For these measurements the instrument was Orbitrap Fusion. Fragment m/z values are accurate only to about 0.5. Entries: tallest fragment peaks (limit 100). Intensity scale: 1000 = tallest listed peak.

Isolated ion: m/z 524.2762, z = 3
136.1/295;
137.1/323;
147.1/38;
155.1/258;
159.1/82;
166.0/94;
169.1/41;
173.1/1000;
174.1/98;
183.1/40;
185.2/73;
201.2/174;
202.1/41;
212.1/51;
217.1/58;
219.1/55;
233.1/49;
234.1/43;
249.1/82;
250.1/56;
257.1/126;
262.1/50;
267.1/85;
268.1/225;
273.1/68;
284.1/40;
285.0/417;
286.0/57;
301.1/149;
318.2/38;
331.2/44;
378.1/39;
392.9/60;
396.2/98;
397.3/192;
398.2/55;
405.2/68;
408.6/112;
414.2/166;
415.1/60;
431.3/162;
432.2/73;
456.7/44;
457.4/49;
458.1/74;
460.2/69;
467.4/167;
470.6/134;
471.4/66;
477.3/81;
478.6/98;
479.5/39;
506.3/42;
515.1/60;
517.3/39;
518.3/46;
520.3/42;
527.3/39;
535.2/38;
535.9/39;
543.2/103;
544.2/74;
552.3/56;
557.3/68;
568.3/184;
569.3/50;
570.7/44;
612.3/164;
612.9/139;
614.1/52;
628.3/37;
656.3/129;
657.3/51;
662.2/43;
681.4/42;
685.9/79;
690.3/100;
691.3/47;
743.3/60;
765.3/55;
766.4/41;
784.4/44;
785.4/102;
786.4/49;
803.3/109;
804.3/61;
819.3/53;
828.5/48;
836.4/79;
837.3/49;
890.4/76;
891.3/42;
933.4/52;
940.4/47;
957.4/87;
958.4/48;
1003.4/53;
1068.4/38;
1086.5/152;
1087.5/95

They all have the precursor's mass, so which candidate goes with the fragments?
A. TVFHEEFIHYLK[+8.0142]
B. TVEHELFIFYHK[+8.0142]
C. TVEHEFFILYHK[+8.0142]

Candidate A, TVFHEEFIHYLK[+8.0142]. For the b and y ions, the match counts are 20 for A, 8 for B and 15 for C.

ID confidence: 0.99
Ion assignments: 136.1: immonium Y, 137.1: y1-H2O, 155.1: y1, 173.1: a2, 183.1: b2-H2O, 201.2: b2, 268.1: y2, 285.0: y4^2+, 408.6: y9^3+, 431.3: y3, 568.3: y4, 569.3: y4 13C, 570.7: b9^2+, 612.3: y9^2+, 681.4: y5, 685.9: y10^2+, 743.3: b6, 828.5: y6, 890.4: b7, 891.3: b7 13C, 957.4: y7, 958.4: y7 13C, 1003.4: b8, 1086.5: y8, 1087.5: y8 13C